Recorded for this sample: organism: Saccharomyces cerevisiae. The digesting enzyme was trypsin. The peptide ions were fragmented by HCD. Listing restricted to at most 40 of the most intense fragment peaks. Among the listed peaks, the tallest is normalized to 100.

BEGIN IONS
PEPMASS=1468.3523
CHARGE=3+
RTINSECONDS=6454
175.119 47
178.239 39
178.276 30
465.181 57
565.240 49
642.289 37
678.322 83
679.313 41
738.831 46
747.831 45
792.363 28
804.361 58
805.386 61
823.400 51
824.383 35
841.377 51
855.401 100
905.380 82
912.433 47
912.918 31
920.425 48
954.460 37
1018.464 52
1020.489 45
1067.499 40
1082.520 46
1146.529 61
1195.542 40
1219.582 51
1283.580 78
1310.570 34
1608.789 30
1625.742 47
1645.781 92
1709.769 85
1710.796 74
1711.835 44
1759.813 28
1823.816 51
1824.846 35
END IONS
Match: DPQSHLNQFQDTTIYWDYLTLNPESIHQITYM[+15.9949]FGDR, 90%
Calculated monoisotopic mass: 4402.0277 Da
Intensity explained: 66%
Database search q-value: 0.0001
Observed mass: 4402.035 Da
Peak assignments: 175.119: y1, 565.240: b5, 642.289: y10^2+, 678.322: b6, 747.831: b13-H2O^2+, 792.363: b7, 804.361: b14-H2O^2+, 823.400: y14-CH4SO^2+, 841.377: y7-CH4SO, 855.401: y14^2+, 905.380: y7, 912.433: y15^2+, 920.425: b8, 954.460: y8-CH4SO, 1018.464: y8, 1067.499: b9, 1082.520: y9-CH4SO, 1146.529: y9, 1195.542: b10, 1219.582: y10-CH4SO, 1283.580: y10, 1310.570: b11, 1625.742: b14, 1709.769: y14, 1823.816: y15